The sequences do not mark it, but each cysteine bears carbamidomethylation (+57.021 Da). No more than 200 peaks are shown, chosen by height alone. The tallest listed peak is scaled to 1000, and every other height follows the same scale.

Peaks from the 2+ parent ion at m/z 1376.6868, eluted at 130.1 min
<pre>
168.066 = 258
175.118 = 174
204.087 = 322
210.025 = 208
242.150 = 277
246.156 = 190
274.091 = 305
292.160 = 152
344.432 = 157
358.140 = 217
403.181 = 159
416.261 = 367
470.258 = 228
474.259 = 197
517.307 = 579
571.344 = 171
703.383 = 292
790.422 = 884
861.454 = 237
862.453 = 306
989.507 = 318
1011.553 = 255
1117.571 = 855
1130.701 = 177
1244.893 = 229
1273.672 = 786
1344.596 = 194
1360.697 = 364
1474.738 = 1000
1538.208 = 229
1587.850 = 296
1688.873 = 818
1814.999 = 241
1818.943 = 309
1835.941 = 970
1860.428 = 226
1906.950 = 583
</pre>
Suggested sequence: IDLQNDFAFTLNSGVQQASWTGLAR, probability 99%
Modified residues: none
Bond coverage: 16 of 24
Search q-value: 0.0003
Precursor neutral mass: 2751.359 Da
Order not fixed by the main ion series: I1-Q4, N5-F7, T10-L11, G14-V15, G22-L23
Peak annotations:
  1474.738 y14
  1835.941 y17
  790.422 y7
  1117.571 y10
  1688.873 y16
  1273.672 y12
  1906.950 y18
  517.307 y5
  416.261 y4
  1360.697 y13
  989.507 y9
  703.383 y6
  242.150 LQ internal
  861.454 y8
  470.258 b4
  246.156 y2
  175.118 y1

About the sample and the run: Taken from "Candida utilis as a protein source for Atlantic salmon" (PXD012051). The biological material was derived from Salmo salar. Proteins were digested with trypsin. Acquisition was done on Q Exactive.